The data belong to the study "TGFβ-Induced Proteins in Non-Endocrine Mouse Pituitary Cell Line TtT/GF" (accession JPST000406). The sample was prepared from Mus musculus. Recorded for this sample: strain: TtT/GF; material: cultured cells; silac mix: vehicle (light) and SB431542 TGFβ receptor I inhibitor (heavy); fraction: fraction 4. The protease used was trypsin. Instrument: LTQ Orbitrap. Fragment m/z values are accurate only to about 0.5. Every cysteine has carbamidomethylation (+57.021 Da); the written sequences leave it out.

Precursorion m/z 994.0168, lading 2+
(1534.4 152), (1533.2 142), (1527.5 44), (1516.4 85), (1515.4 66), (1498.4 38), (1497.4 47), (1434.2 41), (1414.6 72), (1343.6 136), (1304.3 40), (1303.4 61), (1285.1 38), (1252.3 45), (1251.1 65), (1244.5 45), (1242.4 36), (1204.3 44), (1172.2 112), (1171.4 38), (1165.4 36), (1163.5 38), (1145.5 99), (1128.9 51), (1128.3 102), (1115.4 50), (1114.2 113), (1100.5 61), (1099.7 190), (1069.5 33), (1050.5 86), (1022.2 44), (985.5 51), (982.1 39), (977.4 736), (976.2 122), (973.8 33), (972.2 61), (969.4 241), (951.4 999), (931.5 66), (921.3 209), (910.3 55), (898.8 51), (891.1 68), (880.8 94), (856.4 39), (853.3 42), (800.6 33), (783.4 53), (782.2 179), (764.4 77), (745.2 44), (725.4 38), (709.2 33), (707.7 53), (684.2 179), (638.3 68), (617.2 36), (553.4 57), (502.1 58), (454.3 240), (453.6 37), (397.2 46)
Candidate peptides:
* STASLLATQESDVMVGPFK[Label:13C(6)] (0.99)
Modifications: a heavy SILAC label on K19
Elemental formula: C80[13C]6H141N21O30S
Monoisotopic mass: 1986.0075 Da
Error: +5.8 ppm
Share of listed intensity explained: 17%
Backbone bonds with an ion: 8 of 18
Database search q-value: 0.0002
Protein: PALM2-AKAP2 fusion protein (Pakap, O54931)
Residues: 908-926
Protein's organism: Mus musculus
Neutral mass: 1986.019 Da
Stretches of unproven order: S1-L5, Q9-D12, M14-V15, P17-K19
What each peak is: y3 397.2; y4 454.3; y6 684.2; y13^2+ 707.7; b8 745.2; y14^2+ 764.4; y7 783.4; b9-NH3 856.4; y11 1242.4; b13 1303.4; b13 13C 1304.3; y12 1343.6; y13 1414.6